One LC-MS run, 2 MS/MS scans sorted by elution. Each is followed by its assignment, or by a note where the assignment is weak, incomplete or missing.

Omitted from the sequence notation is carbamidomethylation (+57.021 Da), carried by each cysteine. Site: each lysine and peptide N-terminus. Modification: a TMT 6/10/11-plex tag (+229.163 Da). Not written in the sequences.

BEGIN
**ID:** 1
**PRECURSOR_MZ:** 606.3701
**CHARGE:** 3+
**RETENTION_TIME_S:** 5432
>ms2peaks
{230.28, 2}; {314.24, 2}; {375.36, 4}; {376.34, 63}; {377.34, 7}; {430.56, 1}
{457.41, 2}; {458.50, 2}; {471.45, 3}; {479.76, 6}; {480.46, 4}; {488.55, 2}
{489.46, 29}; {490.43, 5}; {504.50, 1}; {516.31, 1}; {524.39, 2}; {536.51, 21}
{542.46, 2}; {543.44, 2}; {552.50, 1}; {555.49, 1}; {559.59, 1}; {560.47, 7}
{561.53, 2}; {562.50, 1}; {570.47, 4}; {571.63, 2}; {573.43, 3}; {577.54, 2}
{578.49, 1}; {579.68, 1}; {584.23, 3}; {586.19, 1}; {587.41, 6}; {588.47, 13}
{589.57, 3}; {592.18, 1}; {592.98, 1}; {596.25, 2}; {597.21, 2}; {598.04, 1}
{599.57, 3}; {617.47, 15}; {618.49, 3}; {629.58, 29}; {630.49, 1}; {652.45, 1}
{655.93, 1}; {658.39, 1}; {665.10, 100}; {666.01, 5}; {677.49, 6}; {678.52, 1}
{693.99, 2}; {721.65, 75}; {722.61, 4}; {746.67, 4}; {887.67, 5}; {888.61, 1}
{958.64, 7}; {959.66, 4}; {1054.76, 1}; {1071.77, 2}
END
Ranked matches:
#1 GINFP[Oxidation]IALEGALK 50%
Marked peaks:
- y1, 376.34
- y1+i, 377.34
- b7^2, 479.76
- y2, 489.46
- y2+i, 490.43
- b8^2, 536.51
- y3, 560.47
- y3+i, 561.53
- y4-H2O, 599.57
- y4, 617.47
- y4+i, 618.49
- b10^2, 629.58
- b11^2, 665.10
- b12^2, 721.65
- y5, 746.67
- b6, 887.67
- b6+i, 888.61
- b7, 958.64
- b7+i, 959.66
- b8, 1071.77

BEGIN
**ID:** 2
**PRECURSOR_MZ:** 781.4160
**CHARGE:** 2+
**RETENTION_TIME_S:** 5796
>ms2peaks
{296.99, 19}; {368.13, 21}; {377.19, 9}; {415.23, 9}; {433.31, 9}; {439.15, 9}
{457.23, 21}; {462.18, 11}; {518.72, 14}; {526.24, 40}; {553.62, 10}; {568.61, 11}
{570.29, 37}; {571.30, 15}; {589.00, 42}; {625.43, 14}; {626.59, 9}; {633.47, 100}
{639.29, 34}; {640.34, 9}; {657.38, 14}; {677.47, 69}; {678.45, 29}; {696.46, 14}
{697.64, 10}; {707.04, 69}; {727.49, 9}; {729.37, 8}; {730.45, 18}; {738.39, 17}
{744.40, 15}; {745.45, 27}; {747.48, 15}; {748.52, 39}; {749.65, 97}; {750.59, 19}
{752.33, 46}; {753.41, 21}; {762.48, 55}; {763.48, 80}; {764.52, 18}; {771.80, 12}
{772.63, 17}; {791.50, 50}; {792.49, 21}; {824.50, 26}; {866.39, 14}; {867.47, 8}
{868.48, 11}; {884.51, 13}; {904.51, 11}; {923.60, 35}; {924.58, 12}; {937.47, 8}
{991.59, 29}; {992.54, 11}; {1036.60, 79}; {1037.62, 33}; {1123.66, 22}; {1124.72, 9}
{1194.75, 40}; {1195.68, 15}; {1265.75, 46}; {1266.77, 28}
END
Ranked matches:
#1 ANPLAQVLSAAM[Oxidation]M 80%
#2 ANPLAQVLSAAMM[Oxidation] 15%
Same sequence; the site is what is uncertain.
Protein's organism: Synechococcus elongatus
Marked peaks for the first candidate:
- y2, 296.99
- y3, 368.13
- b2, 415.23
- y4, 439.15
- y5, 526.24
- b4, 625.43
- y6, 639.29
- y6+i, 640.34
- b5, 696.46
- y7, 738.39
- precursor-H2O^2, 772.63
- b6, 824.50
- y8, 866.39
- y8+i, 867.47
- b7, 923.60
- b7+i, 924.58
- y9, 937.47
- b8, 1036.60
- b8+i, 1037.62
- b9, 1123.66
- b9+i, 1124.72
- b10, 1194.75
- b10+i, 1195.68
- b11, 1265.75
- b11+i, 1266.77

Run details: The analysed material came from Synechococcus elongatus PCC 7942 = FACHB-805. Pellet and supernatant proteins chloroform-methanol extracted, trypsin digested, TMT labelled and fractionated; nano C18 Reprosil column, 180 min ACN gradient, Orbitrap Fusion Lumos DDA top20 HCD. The sample: strain: PCC 7942; time: dusk; extract: soluble supernatant fraction. Digestion protease: trypsin. MS instrument: Orbitrap Fusion Lumos | fragmentation: CID. Fragments were measured at unit resolution, so match them within 0.5 m/z.